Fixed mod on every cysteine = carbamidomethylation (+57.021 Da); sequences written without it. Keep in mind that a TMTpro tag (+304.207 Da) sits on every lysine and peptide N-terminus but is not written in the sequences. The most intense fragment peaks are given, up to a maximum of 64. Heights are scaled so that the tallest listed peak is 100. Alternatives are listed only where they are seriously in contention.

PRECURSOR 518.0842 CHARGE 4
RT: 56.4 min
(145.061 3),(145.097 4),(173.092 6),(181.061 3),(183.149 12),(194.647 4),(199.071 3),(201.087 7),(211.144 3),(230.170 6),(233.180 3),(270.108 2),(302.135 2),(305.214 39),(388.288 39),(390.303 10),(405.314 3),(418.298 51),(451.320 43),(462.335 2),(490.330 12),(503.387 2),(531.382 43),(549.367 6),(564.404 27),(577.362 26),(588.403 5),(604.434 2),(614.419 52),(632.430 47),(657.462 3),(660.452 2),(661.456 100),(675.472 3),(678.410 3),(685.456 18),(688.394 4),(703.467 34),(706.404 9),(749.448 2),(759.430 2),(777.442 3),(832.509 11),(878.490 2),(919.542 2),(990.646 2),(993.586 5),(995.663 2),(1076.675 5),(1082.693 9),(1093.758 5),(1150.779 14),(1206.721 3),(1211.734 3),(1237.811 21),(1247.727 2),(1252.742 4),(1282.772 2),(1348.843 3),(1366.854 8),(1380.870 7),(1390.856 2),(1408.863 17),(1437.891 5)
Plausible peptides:
1. IITAESGKPLK - 99%
Modified residues: only the fixed ones
Elemental formula: C76[13C]21H168N16[15N]6O25
Theoretical neutral mass: 2068.3078 Da
Share of listed intensity explained: 83%
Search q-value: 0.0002
Protein match: Succinate-semialdehyde dehydrogenase, mitochondrial (Aldh5a1, P51650)
Protein's organism: Rattus norvegicus
Measured neutral mass: 2068.308 Da
Stretches of unproven order: none
Assignments:
(145.061 3) (internal-SG),(145.097 4) (internal-TA-CO),(173.092 6) (internal-TA),(181.061 3) (?),(183.149 12) (internal-PL-CO),(194.647 4) (?),(199.071 3) (?),(201.087 7) (internal-AE),(211.144 3) (internal-PL),(230.170 6) (?),(233.180 3) (?),(270.108 2) (?),(302.135 2) (internal-TAE),(305.214 39) (cleaved tag),(388.288 39) (?),(390.303 10) (a1),(405.314 3) (?),(418.298 51) (b1),(451.320 43) (y1),(462.335 2) (internal-GK-CO),(490.330 12) (internal-GK),(503.387 2) (a2),(531.382 43) (b2),(549.367 6) (?),(564.404 27) (y2),(577.362 26) (internal-SGK),(588.403 5) (?),(604.434 2) (a3),(614.419 52) (b3-H2O),(632.430 47) (b3),(657.462 3) (?),(660.452 2) (?),(661.456 100) (y3),(675.472 3) (a4),(678.410 3) (?),(685.456 18) (b4-H2O),(688.394 4) (?),(703.467 34) (b4),(706.404 9) (internal-ESGK),(749.448 2) (?),(759.430 2) (?),(777.442 3) (?),(832.509 11) (b5),(878.490 2) (?),(919.542 2) (b6),(990.646 2) (?),(993.586 5) (?),(995.663 2) (?),(1076.675 5) (?),(1082.693 9) (?),(1093.758 5) (y4),(1150.779 14) (y5),(1206.721 3) (?),(1211.734 3) (?),(1237.811 21) (y6),(1247.727 2) (?),(1252.742 4) (?),(1282.772 2) (?),(1348.843 3) (y7-H2O),(1366.854 8) (y7),(1380.870 7) (a8),(1390.856 2) (b8-H2O),(1408.863 17) (b8),(1437.891 5) (y8)

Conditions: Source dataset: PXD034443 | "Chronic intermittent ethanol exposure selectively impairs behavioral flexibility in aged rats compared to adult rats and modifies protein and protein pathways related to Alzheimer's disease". The sample derives from Rattus norvegicus. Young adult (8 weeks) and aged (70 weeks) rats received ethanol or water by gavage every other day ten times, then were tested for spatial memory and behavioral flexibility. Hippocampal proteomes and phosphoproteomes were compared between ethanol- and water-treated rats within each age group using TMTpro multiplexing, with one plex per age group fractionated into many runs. Experimental condition: material: hippocampus; time: young adult (8 weeks old at start); tmt mix: ethanol gavage and water gavage rats; fraction: 17. Protein cleavage by trypsin. The data come from Q Exactive HF.